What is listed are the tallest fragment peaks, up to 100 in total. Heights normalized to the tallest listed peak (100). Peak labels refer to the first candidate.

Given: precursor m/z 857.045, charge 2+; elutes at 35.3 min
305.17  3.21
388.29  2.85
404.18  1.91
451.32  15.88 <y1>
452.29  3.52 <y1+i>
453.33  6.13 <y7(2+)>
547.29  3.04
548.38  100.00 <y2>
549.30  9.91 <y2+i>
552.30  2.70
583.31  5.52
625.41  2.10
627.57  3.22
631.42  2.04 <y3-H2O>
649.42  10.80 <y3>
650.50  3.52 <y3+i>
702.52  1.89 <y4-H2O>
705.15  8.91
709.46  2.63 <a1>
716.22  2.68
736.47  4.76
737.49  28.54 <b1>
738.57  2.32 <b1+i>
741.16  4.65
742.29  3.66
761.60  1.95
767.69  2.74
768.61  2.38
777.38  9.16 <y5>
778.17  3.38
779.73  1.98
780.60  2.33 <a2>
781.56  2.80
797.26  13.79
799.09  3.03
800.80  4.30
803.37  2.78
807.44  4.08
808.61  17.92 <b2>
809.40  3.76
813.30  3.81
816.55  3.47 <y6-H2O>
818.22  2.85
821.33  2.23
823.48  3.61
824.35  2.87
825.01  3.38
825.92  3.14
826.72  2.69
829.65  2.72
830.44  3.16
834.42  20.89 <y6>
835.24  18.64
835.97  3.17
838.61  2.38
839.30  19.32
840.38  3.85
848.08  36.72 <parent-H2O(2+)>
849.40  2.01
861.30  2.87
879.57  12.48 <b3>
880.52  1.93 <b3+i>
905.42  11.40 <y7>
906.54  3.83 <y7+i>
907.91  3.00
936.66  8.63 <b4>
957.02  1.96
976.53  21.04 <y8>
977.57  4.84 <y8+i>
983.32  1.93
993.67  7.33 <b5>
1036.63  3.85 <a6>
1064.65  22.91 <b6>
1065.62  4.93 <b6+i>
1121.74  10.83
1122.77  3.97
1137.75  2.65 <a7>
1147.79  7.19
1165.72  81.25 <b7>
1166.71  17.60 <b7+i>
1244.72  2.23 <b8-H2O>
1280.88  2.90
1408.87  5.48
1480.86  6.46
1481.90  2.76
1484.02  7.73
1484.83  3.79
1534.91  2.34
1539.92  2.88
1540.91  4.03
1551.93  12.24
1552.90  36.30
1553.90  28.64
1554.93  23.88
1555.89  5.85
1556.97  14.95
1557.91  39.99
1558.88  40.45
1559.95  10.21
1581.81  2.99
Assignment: [TMTpro]-K[TMTpro]AAGGATPK[TMTpro] 99%
Modified residues: a TMTpro tag on the N-terminus, a TMTpro tag on K1 and a TMTpro tag on K9
Theoretical neutral mass: 1712.0766 Da
Backbone bonds with an ion: 8 of 8
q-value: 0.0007
Source protein: Histone H1.2 (H1-2, P16403)
Species: Homo sapiens
Observed mass: 1712.075 Da
Residues whose order the peaks leave open: none

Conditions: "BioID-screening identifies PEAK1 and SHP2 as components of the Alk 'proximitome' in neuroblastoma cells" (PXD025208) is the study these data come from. The sample was taken from Homo sapiens. Conditions of this sample: strain: neuroblastoma cell line expressing inducible ALK-BirA*; material: cells; extract: streptavidin pull-down of biotinylated proteins. Proteolysis was carried out with trypsin. Setup: Orbitrap Fusion Lumos, CID. Fragment masses are of low resolution, good to about 0.5 m/z.